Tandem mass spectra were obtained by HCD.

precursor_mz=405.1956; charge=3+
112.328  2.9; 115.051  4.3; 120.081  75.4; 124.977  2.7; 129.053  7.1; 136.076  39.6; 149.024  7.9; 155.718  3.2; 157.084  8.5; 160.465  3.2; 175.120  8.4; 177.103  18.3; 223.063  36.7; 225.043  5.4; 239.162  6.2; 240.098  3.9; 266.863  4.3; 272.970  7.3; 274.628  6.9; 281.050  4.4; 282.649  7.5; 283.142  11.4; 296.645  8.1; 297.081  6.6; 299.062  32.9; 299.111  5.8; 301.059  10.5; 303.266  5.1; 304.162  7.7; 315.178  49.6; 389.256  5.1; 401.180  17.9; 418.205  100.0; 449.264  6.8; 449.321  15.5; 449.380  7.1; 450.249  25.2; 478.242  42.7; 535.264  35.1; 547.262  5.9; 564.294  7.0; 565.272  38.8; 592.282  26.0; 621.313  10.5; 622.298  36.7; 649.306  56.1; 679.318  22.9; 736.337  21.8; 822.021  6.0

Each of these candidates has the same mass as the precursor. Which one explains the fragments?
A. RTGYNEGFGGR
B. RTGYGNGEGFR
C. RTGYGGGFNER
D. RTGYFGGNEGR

C - RTGYGGGFNER. b and y ion matches: 7 for A, 9 for B, 14 for C and 4 for D.

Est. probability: 0.99
Peak annotations: 175.120 y1, 304.162 y2, 418.205 y3, 565.272 y4, 283.142 y4²⁺, 622.298 y5, 679.318 y6, 736.337 y7, 315.178 b3, 478.242 b4, 535.264 b5, 592.282 b6, 296.645 b6²⁺, 649.306 b7, 401.180 y3-NH3, 547.262 y4-H2O, 274.628 y4-NH3²⁺, 450.249 a4, 564.294 a6, 621.313 a7, 115.051 int GG, 120.081 Imm-F, 136.076 Imm-Y